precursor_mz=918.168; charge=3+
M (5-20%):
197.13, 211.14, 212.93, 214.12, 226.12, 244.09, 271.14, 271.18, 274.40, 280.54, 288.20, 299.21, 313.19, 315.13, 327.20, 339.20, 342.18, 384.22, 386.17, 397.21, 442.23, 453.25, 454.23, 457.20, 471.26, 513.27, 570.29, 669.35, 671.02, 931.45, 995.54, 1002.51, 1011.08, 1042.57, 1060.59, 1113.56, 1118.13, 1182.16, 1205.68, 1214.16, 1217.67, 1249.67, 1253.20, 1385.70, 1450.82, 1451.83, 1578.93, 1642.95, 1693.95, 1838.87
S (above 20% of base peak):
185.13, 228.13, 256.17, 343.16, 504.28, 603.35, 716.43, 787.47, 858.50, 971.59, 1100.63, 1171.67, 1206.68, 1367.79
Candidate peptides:
1. IAAAGADVVQVDKM[Oxidation]PVAELAALVSEIR [99%]
Molecular formula: C120H206N32O39S
Theoretical neutral mass: 2751.4841 Da
Matched intensity: 74%
Protein's organism: Chlorobaculum tepidum
Observed mass: 2751.482 Da
Residues the ladder does not order: I1-A2, A6-D7, V9-M14, P15-V16, S24-E25, I26-R27
Marked peaks: 288.20 [y2]; 504.28 [y4]; 603.35 [y5]; 716.43 [y6]; 787.47 [y7]; 858.50 [y8]; 971.59 [y9]; 1100.63 [y10]; 1171.67 [y11]; 1367.79 [y13]; 1042.57 [y19^2]; 185.13 [b2]; 256.17 [b3]; 327.20 [b4]; 384.22 [b5]; 570.29 [b7]; 669.35 [b8]; 1385.70 [b14]; 271.18 [y2-17]; 1450.82 [y14-64]; 1578.93 [y15-64]; 1693.95 [y16-64]; 299.21 [a4]; 197.13 [int. PV]; 214.12 [int. AAA]; 228.13 [int. VQ]; 244.09 [int. GAD]; 271.14 [int. AAAG]; 315.13 [int. AGAD]; 343.16 [int. QVD]; 397.21 [int. PVAE]; 442.23 [int. DVVQ]; 471.26 [int. QVDK]; 1451.83 [y14-64 M+1]

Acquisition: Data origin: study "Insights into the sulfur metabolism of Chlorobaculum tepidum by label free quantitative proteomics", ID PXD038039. Organism: Chlorobaculum tepidum TLS. Conditions of this sample: material: whole cell lysate; time: 40 hours post incubation. Peptides were generated by digestion with trypsin. Ion dissociation was performed by HCD.